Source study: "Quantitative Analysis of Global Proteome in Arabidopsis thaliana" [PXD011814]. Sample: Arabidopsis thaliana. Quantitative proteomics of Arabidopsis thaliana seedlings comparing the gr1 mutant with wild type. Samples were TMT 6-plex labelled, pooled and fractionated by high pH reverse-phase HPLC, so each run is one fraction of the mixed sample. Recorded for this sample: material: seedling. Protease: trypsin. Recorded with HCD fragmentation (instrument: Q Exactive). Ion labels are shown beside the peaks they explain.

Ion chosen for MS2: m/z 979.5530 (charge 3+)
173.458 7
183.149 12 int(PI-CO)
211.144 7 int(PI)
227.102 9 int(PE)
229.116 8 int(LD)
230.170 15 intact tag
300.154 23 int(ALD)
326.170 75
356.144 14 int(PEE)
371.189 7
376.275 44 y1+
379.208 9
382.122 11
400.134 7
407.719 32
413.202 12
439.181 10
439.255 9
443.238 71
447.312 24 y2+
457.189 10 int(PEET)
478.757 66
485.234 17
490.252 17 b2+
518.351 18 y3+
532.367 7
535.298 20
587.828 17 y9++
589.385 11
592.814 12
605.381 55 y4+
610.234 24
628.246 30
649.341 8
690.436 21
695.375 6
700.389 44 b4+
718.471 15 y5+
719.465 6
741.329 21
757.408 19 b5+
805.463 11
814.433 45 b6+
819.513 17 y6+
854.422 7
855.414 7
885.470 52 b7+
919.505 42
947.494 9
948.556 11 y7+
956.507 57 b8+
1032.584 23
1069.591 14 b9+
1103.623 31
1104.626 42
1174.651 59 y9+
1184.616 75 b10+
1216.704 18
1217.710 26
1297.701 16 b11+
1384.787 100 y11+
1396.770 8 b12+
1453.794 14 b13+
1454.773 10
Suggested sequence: [+229.1629]-EMPIGGAALDLVGVPLPEETISAAK[+229.1629]
ID confidence: very high
Alternatives: -
Chemical formula: C126[13C]8H224N28[15N]2O40S
Theoretical neutral mass: 2935.6346 Da
Precursor mass error: +0.9 ppm
Share of listed intensity explained: 53%
Bonds covered: 20 of 24